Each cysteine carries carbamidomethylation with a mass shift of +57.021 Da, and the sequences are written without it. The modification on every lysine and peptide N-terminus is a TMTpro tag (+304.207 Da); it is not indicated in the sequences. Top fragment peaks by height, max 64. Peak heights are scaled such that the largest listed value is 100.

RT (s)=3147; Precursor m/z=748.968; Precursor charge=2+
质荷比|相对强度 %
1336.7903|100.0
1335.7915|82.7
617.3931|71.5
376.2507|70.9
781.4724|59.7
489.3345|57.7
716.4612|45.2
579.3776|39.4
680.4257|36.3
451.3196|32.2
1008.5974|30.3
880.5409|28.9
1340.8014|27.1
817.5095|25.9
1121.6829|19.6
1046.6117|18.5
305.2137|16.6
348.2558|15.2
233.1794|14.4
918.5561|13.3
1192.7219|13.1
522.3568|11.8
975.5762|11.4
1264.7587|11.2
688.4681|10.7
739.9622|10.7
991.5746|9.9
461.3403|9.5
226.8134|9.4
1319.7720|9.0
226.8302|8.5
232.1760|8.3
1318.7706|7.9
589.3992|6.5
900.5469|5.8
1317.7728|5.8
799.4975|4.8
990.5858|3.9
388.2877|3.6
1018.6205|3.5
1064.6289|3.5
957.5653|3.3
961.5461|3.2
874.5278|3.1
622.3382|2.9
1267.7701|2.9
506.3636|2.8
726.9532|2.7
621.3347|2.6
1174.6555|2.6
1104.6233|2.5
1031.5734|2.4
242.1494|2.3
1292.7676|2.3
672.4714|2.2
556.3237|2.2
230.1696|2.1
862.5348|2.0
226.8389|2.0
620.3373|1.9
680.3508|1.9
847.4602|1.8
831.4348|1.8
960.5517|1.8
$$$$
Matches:
* AIQVTTGAK, confident
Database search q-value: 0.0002 | Neutral mass: 1495.921 Da
Matched peaks: 617.39 b3; 376.25 b1; 781.47 y5; 489.33 b2; 716.46 b4; 579.38 y3; 680.43 y4; 451.32 y1; 1008.60 y7; 880.54 y6; 817.51 b5; 1121.68 y8; 1046.61 b8; 305.21 intact tag; 348.26 a1; 918.56 b6; 522.36 y2; 975.58 b7; 688.47 a4; 739.96 precursor-H2O²⁺; 991.57 y7-NH3; 461.34 a2; 589.40 a3; 900.55 b6-H2O; 799.50 b5-H2O; 990.59 y7-H2O; 1018.62 a8; 957.57 b7-H2O; 242.15 internal IQ; 862.53 y6-H2O

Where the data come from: Cleaved with trypsin. Source instrument: Orbitrap Fusion Lumos.